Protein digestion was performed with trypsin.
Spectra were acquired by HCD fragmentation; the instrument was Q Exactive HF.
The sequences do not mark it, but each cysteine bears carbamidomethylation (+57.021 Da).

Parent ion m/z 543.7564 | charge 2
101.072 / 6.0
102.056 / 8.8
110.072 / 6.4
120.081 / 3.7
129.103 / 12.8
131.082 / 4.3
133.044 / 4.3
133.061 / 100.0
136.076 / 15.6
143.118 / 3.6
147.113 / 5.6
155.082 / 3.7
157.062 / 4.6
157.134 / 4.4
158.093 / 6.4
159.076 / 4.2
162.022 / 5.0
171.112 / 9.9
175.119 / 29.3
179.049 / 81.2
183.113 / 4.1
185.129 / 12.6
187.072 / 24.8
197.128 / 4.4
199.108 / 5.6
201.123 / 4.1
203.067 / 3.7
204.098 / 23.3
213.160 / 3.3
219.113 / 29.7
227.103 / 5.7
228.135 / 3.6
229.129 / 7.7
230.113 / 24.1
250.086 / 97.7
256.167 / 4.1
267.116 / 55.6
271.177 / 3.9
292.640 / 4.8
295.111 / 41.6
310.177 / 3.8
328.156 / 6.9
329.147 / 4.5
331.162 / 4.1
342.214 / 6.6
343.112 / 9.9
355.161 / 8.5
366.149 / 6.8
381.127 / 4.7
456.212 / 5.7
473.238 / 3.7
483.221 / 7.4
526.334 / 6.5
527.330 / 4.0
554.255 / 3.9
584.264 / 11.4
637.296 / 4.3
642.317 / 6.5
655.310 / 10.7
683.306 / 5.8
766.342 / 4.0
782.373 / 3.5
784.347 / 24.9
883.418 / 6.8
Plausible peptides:
1) TPEQQAEVAN (0.99)
PTMs: none | Elemental formula: C44H71N13O19 | Precursor error: -0.6 ppm | Share of listed intensity explained: 33% | Bond coverage: 8 of 9 | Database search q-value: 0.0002 | Peptide ends: one end was not made by the enzyme
Fragment matches:
101.072 / 6.0 <imm Q>
102.056 / 8.8 <imm E>
110.072 / 6.4 <?>
120.081 / 3.7 <?>
129.103 / 12.8 <?>
131.082 / 4.3 <?>
133.044 / 4.3 <?>
133.061 / 100.0 <y1>
136.076 / 15.6 <?>
143.118 / 3.6 <?>
147.113 / 5.6 <?>
155.082 / 3.7 <?>
157.062 / 4.6 <?>
157.134 / 4.4 <?>
158.093 / 6.4 <?>
159.076 / 4.2 <?>
162.022 / 5.0 <?>
171.112 / 9.9 <a2>
175.119 / 29.3 <?>
179.049 / 81.2 <?>
183.113 / 4.1 <?>
185.129 / 12.6 <?>
187.072 / 24.8 <y2-NH3>
197.128 / 4.4 <?>
199.108 / 5.6 <b2>
201.123 / 4.1 <?>
203.067 / 3.7 <?>
204.098 / 23.3 <y2>
213.160 / 3.3 <?>
219.113 / 29.7 <?>
227.103 / 5.7 <?>
228.135 / 3.6 <?>
229.129 / 7.7 <?>
230.113 / 24.1 <?>
250.086 / 97.7 <?>
256.167 / 4.1 <?>
267.116 / 55.6 <?>
271.177 / 3.9 <?>
292.640 / 4.8 <?>
295.111 / 41.6 <?>
310.177 / 3.8 <?>
328.156 / 6.9 <b3>
329.147 / 4.5 <int. QAE>
331.162 / 4.1 <?>
342.214 / 6.6 <?>
343.112 / 9.9 <?>
355.161 / 8.5 <int. PEQ>
366.149 / 6.8 <?>
381.127 / 4.7 <?>
456.212 / 5.7 <b4>
473.238 / 3.7 <?>
483.221 / 7.4 <int. PEQQ>
526.334 / 6.5 <?>
527.330 / 4.0 <?>
554.255 / 3.9 <int. PEQQA>
584.264 / 11.4 <b5>
637.296 / 4.3 <b6-H2O>
642.317 / 6.5 <?>
655.310 / 10.7 <b6>
683.306 / 5.8 <?>
766.342 / 4.0 <b7-H2O>
782.373 / 3.5 <?>
784.347 / 24.9 <b7>
883.418 / 6.8 <b8>